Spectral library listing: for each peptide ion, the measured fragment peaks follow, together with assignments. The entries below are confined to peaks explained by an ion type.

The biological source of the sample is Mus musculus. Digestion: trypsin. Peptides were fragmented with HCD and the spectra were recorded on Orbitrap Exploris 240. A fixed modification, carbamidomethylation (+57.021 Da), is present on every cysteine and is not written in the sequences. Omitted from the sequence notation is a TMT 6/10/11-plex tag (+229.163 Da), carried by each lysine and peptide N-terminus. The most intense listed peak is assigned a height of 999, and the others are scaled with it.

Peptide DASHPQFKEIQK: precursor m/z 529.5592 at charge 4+
376.275: 999 y1
110.071: 849 Imm-H
230.170: 589 cleaved tag
503.265: 505 b3
625.896: 404 y6^2
640.325: 327 b4
612.329: 291 a4
504.334: 281 y2
738.451: 251 y8^2
689.926: 193 y7^2
369.192: 176 b5^2
416.233: 161 b2
617.418: 145 y3
552.362: 118 y5^2
485.255: 114 b3-18
681.414: 102 y7-17^2
622.313: 92 b4-18
475.270: 85 a3
746.462: 84 y4
345.197: 78 b1
492.637: 75 y8^3
487.305: 74 y2-17
Posterior probability: 99%

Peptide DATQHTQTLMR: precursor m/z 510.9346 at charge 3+
110.071: 999 Imm-H
645.340: 510 b4
749.397: 391 y6
517.281: 278 b3
175.119: 241 y1
648.349: 241 y5
617.346: 155 a4
520.291: 147 y4
416.234: 137 b2
504.931: 111 precursor-18^3
499.273: 100 b3-18
886.456: 83 y7
230.170: 80 cleaved tag
345.197: 80 b1
289.133: 75 y2-17
627.330: 74 b4-18
631.320: 73 y5-17
434.726: 71 y7-18^2
391.703: 66 b5^2
547.774: 55 b8-18^2
433.222: 54 b6-18^2
158.092: 51 y1-17
868.446: 49 y7-18
489.287: 48 a3
630.339: 47 y5-18
419.244: 44 y3
112.087: 43 Imm-R-17
442.227: 42 b6^2
230.113: 41 TQ internal
306.159: 41 y2
221.103: 41 HT-18 internal
239.114: 34 HT internal
388.239: 33 a2
731.385: 32 y6-18
383.190: 29 b5-17^2
497.251: 27 b7-18^2
443.732: 27 y7^2
604.318: 25 b9-18^2
506.257: 24 b7^2
556.779: 20 b8^2
Posterior probability: 99%

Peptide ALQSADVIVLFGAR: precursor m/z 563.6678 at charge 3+
815.445: 999 b6
662.397: 474 y6
914.514: 342 b7
120.081: 325 Imm-F
450.245: 299 y4
775.481: 287 y7
542.349: 241 b3
414.291: 166 b2
185.165: 118 VI-28 internal
175.119: 117 y1
611.370: 112 b4-18
629.381: 111 b4
233.165: 99 LF-28 internal
303.177: 98 y3
433.219: 95 y4-17
213.159: 94 VI internal
989.577: 91 y9
286.151: 75 y3-17
230.170: 73 cleaved tag
301.207: 72 b1
274.103: 69 SAD internal
700.418: 66 b5
1027.599: 58 b8
158.092: 55 y1-17
261.159: 50 LF internal
874.549: 49 y8
229.129: 40 y2-17
399.222: 38 ADVI internal
159.076: 33 SA internal
205.097: 32 FG internal
276.134: 29 FGA internal
886.519: 28 a7
318.181: 27 LFG internal
187.071: 26 AD internal
386.296: 26 a2
Posterior probability: 99%